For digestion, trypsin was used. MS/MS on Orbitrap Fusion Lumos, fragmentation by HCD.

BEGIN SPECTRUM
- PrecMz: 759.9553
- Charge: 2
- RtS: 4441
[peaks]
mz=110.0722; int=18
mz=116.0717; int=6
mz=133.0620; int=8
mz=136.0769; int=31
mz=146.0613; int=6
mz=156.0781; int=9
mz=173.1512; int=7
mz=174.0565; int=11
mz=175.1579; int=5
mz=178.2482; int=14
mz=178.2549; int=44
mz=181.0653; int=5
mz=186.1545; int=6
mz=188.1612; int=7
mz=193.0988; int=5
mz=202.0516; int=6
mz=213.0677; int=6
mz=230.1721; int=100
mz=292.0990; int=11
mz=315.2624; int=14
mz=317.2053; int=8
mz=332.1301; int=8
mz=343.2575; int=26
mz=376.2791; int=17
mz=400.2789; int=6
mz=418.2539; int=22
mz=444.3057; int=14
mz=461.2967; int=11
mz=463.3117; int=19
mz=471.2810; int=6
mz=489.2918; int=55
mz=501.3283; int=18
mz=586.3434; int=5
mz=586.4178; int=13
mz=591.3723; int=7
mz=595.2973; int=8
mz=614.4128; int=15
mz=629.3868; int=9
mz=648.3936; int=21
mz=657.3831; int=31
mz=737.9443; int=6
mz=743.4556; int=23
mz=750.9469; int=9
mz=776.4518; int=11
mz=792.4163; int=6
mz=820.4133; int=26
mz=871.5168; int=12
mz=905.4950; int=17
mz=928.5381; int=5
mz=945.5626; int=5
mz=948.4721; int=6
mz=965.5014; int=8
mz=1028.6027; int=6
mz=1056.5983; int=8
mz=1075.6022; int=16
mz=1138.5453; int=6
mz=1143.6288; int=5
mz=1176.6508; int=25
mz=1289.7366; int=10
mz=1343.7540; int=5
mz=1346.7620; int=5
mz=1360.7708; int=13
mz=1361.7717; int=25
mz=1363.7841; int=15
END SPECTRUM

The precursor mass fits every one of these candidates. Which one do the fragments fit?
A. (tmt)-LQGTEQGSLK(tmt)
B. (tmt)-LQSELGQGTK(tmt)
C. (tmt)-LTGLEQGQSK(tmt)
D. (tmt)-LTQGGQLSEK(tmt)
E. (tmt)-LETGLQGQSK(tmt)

C

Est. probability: 99%
Marked peaks: 230.17 tag ion, 315.26 a1+, 343.26 b1+, 376.28 y1+, 444.31 b2+, 463.31 y2+, 501.33 b3+, 586.42 a4+, 591.37 y3+, 614.41 b4+, 648.39 y4+, 743.46 b5+, 750.95 parent-H2O++, 776.45 y5+, 871.52 b6+, 905.50 y6+, 928.54 b7+, 1028.60 a8+, 1056.60 b8+, 1075.60 y8+, 1143.63 b9+, 1176.65 y9+